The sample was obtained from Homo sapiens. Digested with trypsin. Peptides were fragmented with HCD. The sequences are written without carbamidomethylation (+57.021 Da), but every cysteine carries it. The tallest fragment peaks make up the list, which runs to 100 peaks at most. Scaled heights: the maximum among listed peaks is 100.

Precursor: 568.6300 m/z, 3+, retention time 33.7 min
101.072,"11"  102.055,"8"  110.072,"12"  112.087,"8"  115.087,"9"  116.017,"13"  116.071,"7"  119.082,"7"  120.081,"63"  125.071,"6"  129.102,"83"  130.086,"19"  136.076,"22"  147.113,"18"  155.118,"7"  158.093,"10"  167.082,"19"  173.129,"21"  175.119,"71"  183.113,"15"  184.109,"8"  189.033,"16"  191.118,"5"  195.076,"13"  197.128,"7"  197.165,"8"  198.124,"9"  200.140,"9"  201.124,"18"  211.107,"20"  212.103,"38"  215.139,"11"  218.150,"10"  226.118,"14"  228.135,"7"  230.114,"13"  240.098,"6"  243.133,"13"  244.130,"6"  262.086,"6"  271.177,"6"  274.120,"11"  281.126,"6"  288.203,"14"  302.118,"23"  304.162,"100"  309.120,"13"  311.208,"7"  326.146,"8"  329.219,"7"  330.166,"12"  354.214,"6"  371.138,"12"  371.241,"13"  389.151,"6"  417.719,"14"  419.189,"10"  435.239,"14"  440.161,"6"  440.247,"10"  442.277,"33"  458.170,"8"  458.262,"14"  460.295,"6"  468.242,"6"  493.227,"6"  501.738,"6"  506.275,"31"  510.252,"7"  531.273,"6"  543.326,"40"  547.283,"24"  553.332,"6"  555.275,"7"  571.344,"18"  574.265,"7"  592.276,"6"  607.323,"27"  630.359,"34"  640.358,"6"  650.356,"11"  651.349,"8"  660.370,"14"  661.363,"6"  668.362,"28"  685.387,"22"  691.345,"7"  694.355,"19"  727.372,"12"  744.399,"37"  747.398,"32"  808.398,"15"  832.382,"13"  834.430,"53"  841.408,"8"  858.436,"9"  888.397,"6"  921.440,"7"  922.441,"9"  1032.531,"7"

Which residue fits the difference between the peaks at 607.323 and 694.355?
Peak-to-peak difference 87.032; matches serine (S), residue mass 87.032.

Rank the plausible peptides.
KSLELNPNNSTAM(+15.99)LR - 99%

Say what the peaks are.
y_1 +R = 175.119 | y_2 +L = 288.203 | y_3 +M(+15.99) = 435.239 | y_4 +A = 506.275 | y_5 +T = 607.323 | y_5++ = 304.162 | y_6 +S = 694.355 | y_7 +N = 808.398 | y_8 +N = 922.441 | y_9++ +P = 510.252 | b_3 +KSL = 329.219 | b_4 +E = 458.262 | b_5 +L = 571.344 | b_6 +N = 685.387 | y_1-NH3 = 158.093 | y_2-NH3 = 271.177 | y_3-CH4SO = 371.241 | y_4-CH4SO = 442.277 | y_5-CH4SO = 543.326 | y_6-CH4SO = 630.359 | y_7-CH4SO = 744.399 | y_9-NH3++ = 501.738 | b_2-H2O = 198.124 | b_3-H2O = 311.208 | b_4-H2O = 440.247 | b_5-H2O = 553.332 | b_6-NH3 = 668.362 | internal-NPN = 326.146 | internal-SLE = 330.166 | imm E = 102.055 | imm R-NH3 = 112.087